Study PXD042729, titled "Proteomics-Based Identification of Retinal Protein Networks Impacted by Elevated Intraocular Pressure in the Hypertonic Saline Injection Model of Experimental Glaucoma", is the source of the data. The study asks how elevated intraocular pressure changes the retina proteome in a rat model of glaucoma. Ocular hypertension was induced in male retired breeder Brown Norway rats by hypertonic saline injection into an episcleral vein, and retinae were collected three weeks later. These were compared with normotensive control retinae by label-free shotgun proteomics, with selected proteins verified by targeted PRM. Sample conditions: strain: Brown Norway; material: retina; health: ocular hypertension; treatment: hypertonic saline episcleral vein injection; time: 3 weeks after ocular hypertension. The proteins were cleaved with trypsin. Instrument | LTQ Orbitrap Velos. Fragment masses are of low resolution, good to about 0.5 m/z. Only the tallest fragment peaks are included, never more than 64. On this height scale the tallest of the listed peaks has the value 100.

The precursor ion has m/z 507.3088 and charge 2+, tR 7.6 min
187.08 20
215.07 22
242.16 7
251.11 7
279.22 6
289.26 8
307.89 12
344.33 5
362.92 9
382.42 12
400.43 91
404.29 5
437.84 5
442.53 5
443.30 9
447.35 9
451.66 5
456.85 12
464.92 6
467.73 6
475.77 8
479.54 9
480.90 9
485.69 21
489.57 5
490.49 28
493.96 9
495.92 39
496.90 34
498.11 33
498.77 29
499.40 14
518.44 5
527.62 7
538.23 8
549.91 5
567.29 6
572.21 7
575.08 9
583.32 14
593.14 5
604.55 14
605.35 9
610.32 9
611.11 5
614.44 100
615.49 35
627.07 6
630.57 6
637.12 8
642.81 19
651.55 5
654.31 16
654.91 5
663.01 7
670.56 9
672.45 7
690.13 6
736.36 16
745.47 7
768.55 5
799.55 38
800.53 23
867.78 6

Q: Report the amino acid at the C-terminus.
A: Arginine, written R.

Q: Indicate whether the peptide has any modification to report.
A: No, none.

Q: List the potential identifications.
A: TLGQPIKTR (95%)

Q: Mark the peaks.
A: 187.08: a2, 215.07: b2, 307.89: y5++, 400.43: y7++ or b4, 404.29: y3, 456.85: y8++, 610.32: b6, 614.44: y5, 615.49: y5 13C, 799.55: y7, 800.53: y7 13C